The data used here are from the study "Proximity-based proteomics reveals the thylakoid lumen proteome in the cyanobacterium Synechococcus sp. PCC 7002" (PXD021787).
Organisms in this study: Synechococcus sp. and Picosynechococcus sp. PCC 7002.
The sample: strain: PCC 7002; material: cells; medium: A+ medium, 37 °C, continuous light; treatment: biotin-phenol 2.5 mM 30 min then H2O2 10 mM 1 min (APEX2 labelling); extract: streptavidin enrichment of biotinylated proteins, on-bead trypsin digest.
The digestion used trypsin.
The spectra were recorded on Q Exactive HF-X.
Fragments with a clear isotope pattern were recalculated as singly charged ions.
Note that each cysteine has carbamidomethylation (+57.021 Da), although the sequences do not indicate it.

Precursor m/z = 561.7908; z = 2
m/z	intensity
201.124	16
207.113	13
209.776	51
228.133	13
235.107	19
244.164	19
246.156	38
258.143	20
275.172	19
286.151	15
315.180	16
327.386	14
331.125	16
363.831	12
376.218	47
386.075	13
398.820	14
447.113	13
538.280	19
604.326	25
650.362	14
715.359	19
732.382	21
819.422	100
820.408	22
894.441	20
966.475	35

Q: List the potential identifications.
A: {"GVFSQDLTQK": "secure"}

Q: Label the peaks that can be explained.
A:
int. FS-CO 207.113
int. FS 235.107
y2-NH3 258.143
y2 275.172
b3-H2O 286.151
int. SQD 331.125
y3 376.218
y5 604.326
y6-NH3 715.359
y6 732.382
y7 819.422
y8 966.475

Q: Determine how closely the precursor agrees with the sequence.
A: Theoretical m/z 561.7931; mass error -4.1 ppm.